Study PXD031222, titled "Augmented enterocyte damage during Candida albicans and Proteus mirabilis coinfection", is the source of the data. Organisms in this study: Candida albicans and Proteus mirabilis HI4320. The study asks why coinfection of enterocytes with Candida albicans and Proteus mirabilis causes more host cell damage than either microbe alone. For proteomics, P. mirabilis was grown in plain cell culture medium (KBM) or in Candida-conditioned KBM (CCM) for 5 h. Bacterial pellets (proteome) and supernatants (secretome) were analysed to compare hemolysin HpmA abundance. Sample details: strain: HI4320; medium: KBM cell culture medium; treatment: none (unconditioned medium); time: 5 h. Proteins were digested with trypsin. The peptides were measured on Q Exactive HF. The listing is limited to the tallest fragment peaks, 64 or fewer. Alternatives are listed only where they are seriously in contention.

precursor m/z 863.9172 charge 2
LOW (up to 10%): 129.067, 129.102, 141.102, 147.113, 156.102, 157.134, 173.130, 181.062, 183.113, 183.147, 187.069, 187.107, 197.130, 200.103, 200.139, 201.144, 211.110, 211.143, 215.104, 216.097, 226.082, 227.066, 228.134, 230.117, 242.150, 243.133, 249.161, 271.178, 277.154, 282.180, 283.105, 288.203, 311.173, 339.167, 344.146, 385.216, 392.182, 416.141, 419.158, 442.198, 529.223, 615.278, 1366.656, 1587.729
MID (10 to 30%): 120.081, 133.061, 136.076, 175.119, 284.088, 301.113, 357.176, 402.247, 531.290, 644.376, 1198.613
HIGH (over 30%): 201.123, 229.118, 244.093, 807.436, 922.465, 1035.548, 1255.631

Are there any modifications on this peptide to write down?
No reportable modification.

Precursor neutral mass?
By the relation M = (m/z − 1.00728) × 2, M is 1725.820 Da.

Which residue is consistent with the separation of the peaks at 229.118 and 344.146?
The gap amounts to 115.028; the matching residue is aspartate (D) at residue mass 115.027.

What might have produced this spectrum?
DIDQGYLDYLENLR, high, 99%

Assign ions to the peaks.
Y immonium (136.076), y1 (175.119), internal NL-CO (200.139), a2 (201.123), b2-H2O (211.110), internal DQ-CO (216.097), internal NL (228.134), b2 (229.118), internal LE (243.133), internal DQ (244.093), internal YL-CO (249.161), y2-NH3 (271.178), internal YL (277.154), y2 (288.203), internal DQG (301.113), b3 (344.146), internal IDQ (357.176), y3-NH3 (385.216), internal YLD (392.182), y3 (402.247), b5 (529.223), y4 (531.290), y5 (644.376), y6 (807.436), y7 (922.465), y8 (1035.548), y9 (1198.613), y10 (1255.631), y11-NH3 (1366.656)

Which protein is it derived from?
Amidophosphoribosyltransferase (purF, B4EZF1, Proteus mirabilis), residues 470 to 483.